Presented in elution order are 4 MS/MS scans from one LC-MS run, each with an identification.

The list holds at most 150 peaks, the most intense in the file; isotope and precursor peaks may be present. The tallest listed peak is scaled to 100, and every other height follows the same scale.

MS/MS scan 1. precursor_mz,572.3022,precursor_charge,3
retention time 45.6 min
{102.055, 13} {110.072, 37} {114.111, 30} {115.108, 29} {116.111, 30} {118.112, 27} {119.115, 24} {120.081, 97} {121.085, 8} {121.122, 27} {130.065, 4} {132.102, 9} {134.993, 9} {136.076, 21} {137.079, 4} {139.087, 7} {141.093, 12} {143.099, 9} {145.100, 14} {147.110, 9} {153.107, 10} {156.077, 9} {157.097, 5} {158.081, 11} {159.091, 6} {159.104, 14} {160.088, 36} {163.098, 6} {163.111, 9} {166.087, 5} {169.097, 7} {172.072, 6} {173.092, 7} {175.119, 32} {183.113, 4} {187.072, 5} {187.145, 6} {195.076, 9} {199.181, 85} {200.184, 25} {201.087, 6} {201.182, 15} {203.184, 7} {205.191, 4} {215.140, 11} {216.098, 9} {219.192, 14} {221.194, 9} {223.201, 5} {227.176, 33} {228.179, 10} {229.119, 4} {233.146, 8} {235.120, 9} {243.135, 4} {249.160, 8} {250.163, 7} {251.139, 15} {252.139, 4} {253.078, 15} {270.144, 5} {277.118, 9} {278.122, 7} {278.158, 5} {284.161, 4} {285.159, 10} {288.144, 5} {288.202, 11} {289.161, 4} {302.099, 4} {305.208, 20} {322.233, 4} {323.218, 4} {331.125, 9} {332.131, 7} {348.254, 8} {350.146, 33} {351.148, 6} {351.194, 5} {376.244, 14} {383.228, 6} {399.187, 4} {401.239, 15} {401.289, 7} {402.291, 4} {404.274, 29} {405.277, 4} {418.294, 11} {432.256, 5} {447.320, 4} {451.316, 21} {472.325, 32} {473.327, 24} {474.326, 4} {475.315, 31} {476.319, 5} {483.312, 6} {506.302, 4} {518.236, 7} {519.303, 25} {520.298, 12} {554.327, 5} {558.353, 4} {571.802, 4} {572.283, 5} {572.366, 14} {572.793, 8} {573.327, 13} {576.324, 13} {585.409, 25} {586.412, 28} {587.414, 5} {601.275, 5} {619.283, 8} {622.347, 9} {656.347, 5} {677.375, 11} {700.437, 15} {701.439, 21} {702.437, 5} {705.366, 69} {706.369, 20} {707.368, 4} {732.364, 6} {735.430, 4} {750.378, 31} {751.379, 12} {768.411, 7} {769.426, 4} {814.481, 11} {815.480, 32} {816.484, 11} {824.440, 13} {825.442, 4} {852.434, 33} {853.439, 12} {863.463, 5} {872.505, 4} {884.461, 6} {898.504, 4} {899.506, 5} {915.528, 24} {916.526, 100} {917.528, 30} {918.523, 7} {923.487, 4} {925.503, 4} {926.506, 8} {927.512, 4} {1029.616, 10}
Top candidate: [iTRAQ8plex]-VDGEFLPDHPATL
Est. probability: 99%
Not ruled out: none
Chemical formula: C71[13C]7H119N18[15N]O24 | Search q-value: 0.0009 | Precursor neutral mass: 1713.885 Da
Fragment annotation: 132.102 -> y(1), 233.146 -> y(2), 401.239 -> y(4), 750.378 -> y(7), 863.463 -> y(8), 404.274 -> b(1), 519.303 -> b(2), 576.324 -> b(3), 705.366 -> b(4), 852.434 -> b(5), 215.140 -> y(2)-18, 383.228 -> y(4)-18, 520.298 -> y(5)-18, 732.364 -> y(7)-18, 677.375 -> a(4), 824.440 -> a(5), 270.144 -> internal-PAT, 350.146 -> internal-PDH, 619.283 -> internal-PDHPAT, 102.055 -> imm. E, 110.072 -> imm. H, 305.208 -> whole tag, 114.111 -> tag reporter, 115.108 -> tag reporter, 116.111 -> tag reporter, 118.112 -> tag reporter, 119.115 -> tag reporter, 121.122 -> tag reporter, 351.148 -> internal-PDH isotope, 405.277 -> b(1) isotope, 706.369 -> b(4) isotope, 707.368 -> b(4) 2nd isotope, 751.379 -> y(7) isotope, 825.442 -> a(5) isotope, 853.439 -> b(5) isotope

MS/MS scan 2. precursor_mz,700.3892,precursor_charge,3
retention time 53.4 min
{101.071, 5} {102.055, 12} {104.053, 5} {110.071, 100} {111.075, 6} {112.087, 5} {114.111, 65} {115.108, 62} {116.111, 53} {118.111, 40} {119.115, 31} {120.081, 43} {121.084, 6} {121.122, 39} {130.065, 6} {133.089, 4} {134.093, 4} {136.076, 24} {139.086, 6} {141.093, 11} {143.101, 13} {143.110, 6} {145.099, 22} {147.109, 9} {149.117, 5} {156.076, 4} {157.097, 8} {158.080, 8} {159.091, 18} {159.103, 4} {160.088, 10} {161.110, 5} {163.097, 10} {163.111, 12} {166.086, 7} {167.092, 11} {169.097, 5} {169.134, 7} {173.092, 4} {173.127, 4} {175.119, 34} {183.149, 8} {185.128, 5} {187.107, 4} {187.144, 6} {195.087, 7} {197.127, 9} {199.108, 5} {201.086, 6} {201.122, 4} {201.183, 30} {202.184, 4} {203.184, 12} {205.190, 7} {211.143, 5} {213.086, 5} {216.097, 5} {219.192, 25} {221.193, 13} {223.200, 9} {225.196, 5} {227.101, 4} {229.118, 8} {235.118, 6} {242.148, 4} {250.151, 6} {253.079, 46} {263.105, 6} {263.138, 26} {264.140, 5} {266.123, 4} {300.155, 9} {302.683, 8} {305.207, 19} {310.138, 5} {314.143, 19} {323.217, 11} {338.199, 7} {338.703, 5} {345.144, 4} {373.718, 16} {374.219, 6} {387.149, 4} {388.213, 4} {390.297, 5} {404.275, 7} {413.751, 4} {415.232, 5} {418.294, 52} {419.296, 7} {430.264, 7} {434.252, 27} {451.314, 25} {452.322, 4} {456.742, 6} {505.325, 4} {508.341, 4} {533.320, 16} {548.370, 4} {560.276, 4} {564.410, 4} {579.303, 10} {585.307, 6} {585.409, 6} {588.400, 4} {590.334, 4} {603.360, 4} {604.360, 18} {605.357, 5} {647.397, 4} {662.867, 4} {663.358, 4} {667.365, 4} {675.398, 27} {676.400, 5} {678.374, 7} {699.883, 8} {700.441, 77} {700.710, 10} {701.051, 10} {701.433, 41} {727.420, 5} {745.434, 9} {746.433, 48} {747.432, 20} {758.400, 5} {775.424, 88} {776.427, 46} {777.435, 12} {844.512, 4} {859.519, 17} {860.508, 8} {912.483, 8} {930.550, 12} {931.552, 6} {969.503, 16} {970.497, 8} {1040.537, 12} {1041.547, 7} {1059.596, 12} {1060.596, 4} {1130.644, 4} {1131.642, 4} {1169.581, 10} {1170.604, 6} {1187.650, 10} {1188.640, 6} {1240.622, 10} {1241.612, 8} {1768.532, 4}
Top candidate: [iTRAQ8plex]-EVAAALAEAGHPVFAWR
Est. probability: 90%
Not ruled out: none
Chemical formula: C90[13C]7H147N26[15N]O25 | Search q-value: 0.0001 | Protein: Adenosylhomocysteinase (C7M84_010894, A0A423T3K1) | Precursor neutral mass: 2098.146 Da
Fragment annotation: 175.119 -> y(1), 579.303 -> y(4), 678.374 -> y(5), 775.424 -> y(6), 388.213 -> y(6)(2+), 912.483 -> y(7), 456.742 -> y(7)(2+), 969.503 -> y(8), 1040.537 -> y(9), 1169.581 -> y(10), 1240.622 -> y(11), 434.252 -> b(1), 533.320 -> b(2), 604.360 -> b(3), 675.398 -> b(4), 746.433 -> b(5), 859.519 -> b(6), 930.550 -> b(7), 1059.596 -> b(8), 1130.644 -> b(9), 1187.650 -> b(10), 662.867 -> b(11)(2+), 758.400 -> y(6)-17, 505.325 -> a(2), 647.397 -> a(4), 167.092 -> internal-GH-28, 169.134 -> internal-PV-28, 173.092 -> internal-AE-28, 185.128 -> internal-AL, 195.087 -> internal-GH, 197.127 -> internal-PV, 201.086 -> internal-AE, 235.118 -> internal-HP, 242.148 -> internal-VAA, 266.123 -> internal-AGH, 415.232 -> internal-PVFA, 102.055 -> imm. E, 110.071 -> imm. H, 112.087 -> imm. R-17, 159.091 -> imm. W, 114.111 -> tag reporter, 115.108 -> tag reporter, 116.111 -> tag reporter, 118.111 -> tag reporter, 119.115 -> tag reporter, 121.122 -> tag reporter, 111.075 -> imm. H isotope, 676.400 -> b(4) isotope, 747.432 -> b(5) isotope, 776.427 -> y(6) isotope, 777.435 -> y(6) 2nd isotope, 931.552 -> b(7) isotope, 1041.547 -> y(9) isotope, 1060.596 -> b(8) isotope, 1131.642 -> b(9) isotope

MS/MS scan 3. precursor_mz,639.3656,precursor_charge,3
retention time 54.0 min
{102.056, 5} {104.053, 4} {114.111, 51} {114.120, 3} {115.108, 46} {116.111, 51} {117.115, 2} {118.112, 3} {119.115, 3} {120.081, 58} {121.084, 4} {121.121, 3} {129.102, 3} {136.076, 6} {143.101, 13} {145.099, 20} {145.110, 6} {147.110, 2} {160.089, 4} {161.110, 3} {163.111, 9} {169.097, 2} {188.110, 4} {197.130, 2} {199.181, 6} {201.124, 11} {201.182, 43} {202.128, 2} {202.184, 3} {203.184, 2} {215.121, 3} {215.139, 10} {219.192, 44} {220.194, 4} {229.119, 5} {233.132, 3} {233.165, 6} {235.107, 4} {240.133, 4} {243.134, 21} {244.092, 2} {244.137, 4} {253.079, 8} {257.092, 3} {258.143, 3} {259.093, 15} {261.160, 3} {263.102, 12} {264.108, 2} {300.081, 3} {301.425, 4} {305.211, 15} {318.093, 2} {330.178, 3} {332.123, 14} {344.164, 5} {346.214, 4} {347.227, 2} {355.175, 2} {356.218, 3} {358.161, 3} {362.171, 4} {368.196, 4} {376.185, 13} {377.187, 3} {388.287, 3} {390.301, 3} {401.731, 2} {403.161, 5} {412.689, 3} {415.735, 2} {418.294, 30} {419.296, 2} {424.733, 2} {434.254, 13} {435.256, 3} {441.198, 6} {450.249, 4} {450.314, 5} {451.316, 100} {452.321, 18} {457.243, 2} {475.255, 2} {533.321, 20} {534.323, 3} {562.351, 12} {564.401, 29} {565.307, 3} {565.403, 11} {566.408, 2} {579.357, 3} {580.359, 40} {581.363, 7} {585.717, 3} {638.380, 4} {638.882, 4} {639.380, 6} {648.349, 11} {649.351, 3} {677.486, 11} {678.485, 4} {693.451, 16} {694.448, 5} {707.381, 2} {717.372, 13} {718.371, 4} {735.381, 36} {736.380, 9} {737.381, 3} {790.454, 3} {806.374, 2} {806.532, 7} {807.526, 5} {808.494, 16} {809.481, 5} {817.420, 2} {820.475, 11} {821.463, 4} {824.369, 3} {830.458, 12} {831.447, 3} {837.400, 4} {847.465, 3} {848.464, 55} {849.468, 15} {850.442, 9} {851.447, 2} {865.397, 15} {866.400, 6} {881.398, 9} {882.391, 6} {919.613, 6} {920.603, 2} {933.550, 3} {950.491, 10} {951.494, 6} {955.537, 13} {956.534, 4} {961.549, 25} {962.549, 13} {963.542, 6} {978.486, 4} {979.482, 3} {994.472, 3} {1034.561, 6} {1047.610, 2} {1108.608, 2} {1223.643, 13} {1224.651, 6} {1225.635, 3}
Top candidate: [iTRAQ8plex]-IN[Deamidated]DSILFDLEK[iTRAQ8plex]
Est. probability: 99%
Not ruled out: none
Chemical formula: C73[13C]14H142N18[15N]2O27 | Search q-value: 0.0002 | Protein: 40S ribosomal protein S4 (C7M84_008122, A0A3R7MZN0) | Precursor neutral mass: 1915.075 Da
Fragment annotation: 451.316 -> y(1), 580.359 -> y(2), 347.227 -> y(3)(2+), 955.537 -> y(5), 418.294 -> b(1), 533.321 -> b(2), 648.349 -> b(3), 735.381 -> b(4), 848.464 -> b(5), 961.549 -> b(6), 1108.608 -> b(7), 1223.643 -> b(8), 562.351 -> y(2)-18, 790.454 -> y(4)-18, 717.372 -> b(4)-18, 830.458 -> b(5)-18, 390.301 -> a(1), 707.381 -> a(4), 820.475 -> a(5), 933.550 -> a(6), 201.124 -> internal-SI, 215.139 -> internal-LE-28, 229.119 -> internal-DL, 233.165 -> internal-LF-28, 235.107 -> internal-FD-28, 243.134 -> internal-LE, 261.160 -> internal-LF, 263.102 -> internal-FD, 300.081 -> internal-N[Deamidated]DS-18, 318.093 -> internal-N[Deamidated]DS, 358.161 -> internal-DLE, 376.185 -> internal-LFD, 102.056 -> imm. E, 305.211 -> whole tag, 114.111 -> tag reporter, 114.120 -> tag reporter, 115.108 -> tag reporter, 116.111 -> tag reporter, 117.115 -> tag reporter, 118.112 -> tag reporter, 119.115 -> tag reporter, 121.121 -> tag reporter, 202.128 -> internal-SI isotope, 244.137 -> internal-LE isotope, 264.108 -> internal-FD isotope, 377.187 -> internal-LFD isotope, 419.296 -> b(1) isotope, 452.321 -> y(1) isotope, 534.323 -> b(2) isotope, 581.363 -> y(2) isotope, 649.351 -> b(3) isotope, 718.371 -> b(4)-18 isotope, 736.380 -> b(4) isotope, 737.381 -> b(4) 2nd isotope, 849.468 -> b(5) isotope, 956.534 -> y(5) isotope, 962.549 -> b(6) isotope, 1224.651 -> b(8) isotope

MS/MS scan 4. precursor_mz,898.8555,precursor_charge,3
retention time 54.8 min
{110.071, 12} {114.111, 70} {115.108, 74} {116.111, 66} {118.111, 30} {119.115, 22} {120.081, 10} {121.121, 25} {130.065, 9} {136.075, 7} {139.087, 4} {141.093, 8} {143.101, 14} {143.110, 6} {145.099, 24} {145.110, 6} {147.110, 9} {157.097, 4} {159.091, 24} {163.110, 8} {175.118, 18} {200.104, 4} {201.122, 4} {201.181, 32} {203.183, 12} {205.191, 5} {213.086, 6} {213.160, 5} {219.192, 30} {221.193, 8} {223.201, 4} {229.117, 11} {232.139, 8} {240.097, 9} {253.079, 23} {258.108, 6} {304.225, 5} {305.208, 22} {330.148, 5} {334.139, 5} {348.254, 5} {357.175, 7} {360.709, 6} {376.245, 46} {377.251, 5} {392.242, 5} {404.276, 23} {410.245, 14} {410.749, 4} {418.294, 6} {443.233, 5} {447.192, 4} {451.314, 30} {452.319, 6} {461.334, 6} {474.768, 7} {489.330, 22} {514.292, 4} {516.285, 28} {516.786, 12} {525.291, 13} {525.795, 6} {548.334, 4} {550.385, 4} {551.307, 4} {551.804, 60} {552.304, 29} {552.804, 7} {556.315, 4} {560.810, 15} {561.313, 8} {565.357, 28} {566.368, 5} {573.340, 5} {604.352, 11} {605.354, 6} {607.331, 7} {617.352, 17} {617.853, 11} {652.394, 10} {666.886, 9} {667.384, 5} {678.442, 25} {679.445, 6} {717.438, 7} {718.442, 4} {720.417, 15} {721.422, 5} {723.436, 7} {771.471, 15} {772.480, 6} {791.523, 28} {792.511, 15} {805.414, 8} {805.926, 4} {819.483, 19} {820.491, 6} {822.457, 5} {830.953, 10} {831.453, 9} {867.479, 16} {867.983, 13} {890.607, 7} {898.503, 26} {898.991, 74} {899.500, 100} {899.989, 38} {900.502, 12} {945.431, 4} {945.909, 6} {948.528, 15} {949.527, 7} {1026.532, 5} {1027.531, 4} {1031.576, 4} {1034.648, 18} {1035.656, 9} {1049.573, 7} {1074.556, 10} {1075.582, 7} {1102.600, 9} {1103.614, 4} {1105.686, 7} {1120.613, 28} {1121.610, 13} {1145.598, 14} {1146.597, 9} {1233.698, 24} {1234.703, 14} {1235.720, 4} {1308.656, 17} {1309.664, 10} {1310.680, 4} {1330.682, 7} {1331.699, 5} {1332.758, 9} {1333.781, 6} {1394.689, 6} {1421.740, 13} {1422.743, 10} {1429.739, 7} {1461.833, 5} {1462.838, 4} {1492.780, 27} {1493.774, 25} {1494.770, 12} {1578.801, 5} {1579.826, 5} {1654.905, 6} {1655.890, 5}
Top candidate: [iTRAQ8plex]-SSQLVETAIVEQAGSVILNK[iTRAQ8plex]
Est. probability: 99%
Not ruled out: none
Chemical formula: C104[13C]14H204N30[15N]2O38 | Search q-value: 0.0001 | Protein: Leucine-rich repeat-containing protein 16A (C7M84_011167, A0A423T234) | Precursor neutral mass: 2693.545 Da
Fragment annotation: 451.314 -> y(1), 565.357 -> y(2), 678.442 -> y(3), 791.523 -> y(4), 890.607 -> y(5), 1034.648 -> y(7), 1105.686 -> y(8), 1461.833 -> y(11), 392.242 -> b(1), 607.331 -> b(3), 720.417 -> b(4), 819.483 -> b(5), 948.528 -> b(6), 1049.573 -> b(7), 1120.613 -> b(8), 1233.698 -> b(9), 1332.758 -> b(10), 548.334 -> y(2)-17, 1031.576 -> b(7)-18, 1102.600 -> b(8)-18, 357.175 -> internal-VEQ, 114.111 -> tag reporter, 115.108 -> tag reporter, 116.111 -> tag reporter, 118.111 -> tag reporter, 119.115 -> tag reporter, 121.121 -> tag reporter, 452.319 -> y(1) isotope, 679.445 -> y(3) isotope, 721.422 -> b(4) isotope, 820.491 -> b(5) isotope, 949.527 -> b(6) isotope, 1035.656 -> y(7) isotope, 1121.610 -> b(8) isotope, 1234.703 -> b(9) isotope, 1462.838 -> y(11) isotope

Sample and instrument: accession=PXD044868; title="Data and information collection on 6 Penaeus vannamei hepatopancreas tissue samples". The biological source of the sample is Penaeus vannamei. The proteins were cleaved with trypsin. What were the spectra measured on? Q Exactive HF.